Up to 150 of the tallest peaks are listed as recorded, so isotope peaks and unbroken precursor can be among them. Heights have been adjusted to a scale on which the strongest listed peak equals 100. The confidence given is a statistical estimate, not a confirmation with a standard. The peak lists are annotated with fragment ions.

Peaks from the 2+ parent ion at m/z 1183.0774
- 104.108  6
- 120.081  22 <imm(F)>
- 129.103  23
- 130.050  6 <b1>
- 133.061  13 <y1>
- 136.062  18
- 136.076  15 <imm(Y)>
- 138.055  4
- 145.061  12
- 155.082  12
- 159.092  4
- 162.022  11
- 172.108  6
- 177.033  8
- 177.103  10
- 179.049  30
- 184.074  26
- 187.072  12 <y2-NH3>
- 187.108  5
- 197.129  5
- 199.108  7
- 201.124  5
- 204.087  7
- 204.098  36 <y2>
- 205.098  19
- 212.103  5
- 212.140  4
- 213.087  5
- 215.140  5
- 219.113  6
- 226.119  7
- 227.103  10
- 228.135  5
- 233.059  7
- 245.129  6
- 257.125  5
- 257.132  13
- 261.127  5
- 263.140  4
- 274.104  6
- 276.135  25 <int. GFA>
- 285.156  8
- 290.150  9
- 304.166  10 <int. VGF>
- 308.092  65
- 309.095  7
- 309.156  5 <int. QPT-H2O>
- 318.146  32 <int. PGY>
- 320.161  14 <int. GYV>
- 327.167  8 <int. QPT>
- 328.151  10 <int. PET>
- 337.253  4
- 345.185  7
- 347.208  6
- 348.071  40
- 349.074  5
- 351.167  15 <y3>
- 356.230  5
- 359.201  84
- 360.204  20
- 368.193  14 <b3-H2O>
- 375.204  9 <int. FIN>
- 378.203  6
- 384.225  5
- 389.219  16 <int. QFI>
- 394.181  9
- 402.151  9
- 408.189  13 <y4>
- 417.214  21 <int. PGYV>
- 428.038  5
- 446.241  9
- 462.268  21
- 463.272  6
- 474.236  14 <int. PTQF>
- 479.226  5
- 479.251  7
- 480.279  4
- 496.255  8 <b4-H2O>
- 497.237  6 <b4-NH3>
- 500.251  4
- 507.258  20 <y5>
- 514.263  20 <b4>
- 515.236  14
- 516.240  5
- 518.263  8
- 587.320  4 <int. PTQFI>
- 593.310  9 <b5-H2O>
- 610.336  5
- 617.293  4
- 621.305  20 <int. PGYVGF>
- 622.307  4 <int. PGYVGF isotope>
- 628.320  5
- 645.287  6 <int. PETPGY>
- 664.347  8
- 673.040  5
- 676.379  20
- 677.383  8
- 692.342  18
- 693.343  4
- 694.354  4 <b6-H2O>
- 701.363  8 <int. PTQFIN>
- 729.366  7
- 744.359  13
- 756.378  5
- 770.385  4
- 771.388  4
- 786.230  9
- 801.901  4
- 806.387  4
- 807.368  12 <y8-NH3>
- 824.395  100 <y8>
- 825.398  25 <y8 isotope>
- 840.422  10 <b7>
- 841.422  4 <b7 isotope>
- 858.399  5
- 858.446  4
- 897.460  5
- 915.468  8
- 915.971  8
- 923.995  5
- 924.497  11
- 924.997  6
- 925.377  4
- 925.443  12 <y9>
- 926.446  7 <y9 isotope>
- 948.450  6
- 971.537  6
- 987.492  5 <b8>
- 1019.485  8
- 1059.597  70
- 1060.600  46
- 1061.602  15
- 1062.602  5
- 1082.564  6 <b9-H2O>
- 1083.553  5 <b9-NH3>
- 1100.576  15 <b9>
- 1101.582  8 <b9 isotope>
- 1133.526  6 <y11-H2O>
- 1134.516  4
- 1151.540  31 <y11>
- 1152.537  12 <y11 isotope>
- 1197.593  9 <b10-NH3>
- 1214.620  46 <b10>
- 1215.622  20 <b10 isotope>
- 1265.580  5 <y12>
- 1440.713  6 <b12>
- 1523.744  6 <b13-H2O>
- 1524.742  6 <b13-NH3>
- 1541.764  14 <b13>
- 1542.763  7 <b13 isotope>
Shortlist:
1) [Acetyl]-SKQQPTQFINPETPGYVGFAN | 99%
Modifications: acetylation on the N-terminus
Molecular formula: C107H157N27O34
Monoisotopic mass: 2364.1386 Da
Precursor mass error: +0.7 ppm
Intensity explained: 43%
Cleavages seen: 13 of 20
Protein: Septin-2 (Septin2, P42208)

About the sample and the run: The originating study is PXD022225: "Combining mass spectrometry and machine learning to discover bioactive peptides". The sample derives from Mus musculus. Peptidome map of seven metabolically active mouse tissues (liver, muscle, ileum, brain, pancreas, epididymal and subcutaneous fat) from four diabetes-research mouse groups: leptin receptor-deficient db/db versus db/+ on C57BL/KS, and C57BL/6J on low-fat versus high-fat diet, with 12 animals per group. The data were used to train a machine learning model that ranks candidate bioactive peptides, some of which were then tested for function. No enzymatic digestion preceded the measurement of these peptides. Fragmentation mode: HCD.